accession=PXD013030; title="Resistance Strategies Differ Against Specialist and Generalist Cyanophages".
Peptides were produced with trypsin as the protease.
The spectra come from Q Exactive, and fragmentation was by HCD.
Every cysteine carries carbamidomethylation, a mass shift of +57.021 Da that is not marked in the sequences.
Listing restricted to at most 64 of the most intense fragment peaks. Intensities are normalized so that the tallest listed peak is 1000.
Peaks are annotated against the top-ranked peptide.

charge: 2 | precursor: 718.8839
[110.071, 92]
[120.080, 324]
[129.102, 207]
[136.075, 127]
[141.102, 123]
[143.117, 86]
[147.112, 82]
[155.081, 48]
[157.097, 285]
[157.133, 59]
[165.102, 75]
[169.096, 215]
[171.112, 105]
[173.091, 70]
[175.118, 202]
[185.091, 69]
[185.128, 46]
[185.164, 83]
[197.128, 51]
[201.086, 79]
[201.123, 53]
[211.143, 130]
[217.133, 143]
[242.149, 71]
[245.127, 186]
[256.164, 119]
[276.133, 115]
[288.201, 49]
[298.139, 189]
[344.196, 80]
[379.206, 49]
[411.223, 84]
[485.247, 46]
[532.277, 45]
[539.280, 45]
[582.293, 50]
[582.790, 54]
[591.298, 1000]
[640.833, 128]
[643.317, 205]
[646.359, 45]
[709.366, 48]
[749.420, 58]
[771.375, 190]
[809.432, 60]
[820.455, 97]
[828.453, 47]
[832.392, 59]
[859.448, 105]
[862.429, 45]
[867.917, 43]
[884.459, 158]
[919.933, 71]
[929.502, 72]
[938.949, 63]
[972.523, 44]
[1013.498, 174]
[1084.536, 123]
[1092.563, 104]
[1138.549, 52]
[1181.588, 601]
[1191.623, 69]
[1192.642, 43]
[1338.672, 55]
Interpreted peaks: {"y1+ +R": 175.118, "y3+ +FY": 485.247, "y5+ +GT": 643.317, "y6+ +Q": 771.375, "y7+ +L": 884.459, "y8+ +E": 1013.498, "y9+ +A": 1084.536, "y10+ +P": 1181.588, "y10++": 591.298, "y11++ +V": 640.833, "b2+ +GV": 157.097, "b3+ +V": 256.164, "y10-H2O++": 582.293, "y10-NH3++": 582.790, "a2+": 129.102, "PA-CO internal": 141.102, "PA internal": 169.096, "AE-CO internal": 173.091, "VP internal": 197.128, "AE internal": 201.086, "LQ internal": 242.149, "PAE internal": 298.139, "PAEL internal": 411.223, "PAELQ internal": 539.280, "imm F": 120.080, "imm Y": 136.075}
Call: GVVPAELQGTFYR 90%
Mods: none | Chemical formula: C66H101N17O19 | Precursor error: +5.1 ppm | Share of listed intensity explained: 64% | Cleavages seen: 9 of 12 | Precursor neutral mass: 1435.753 Da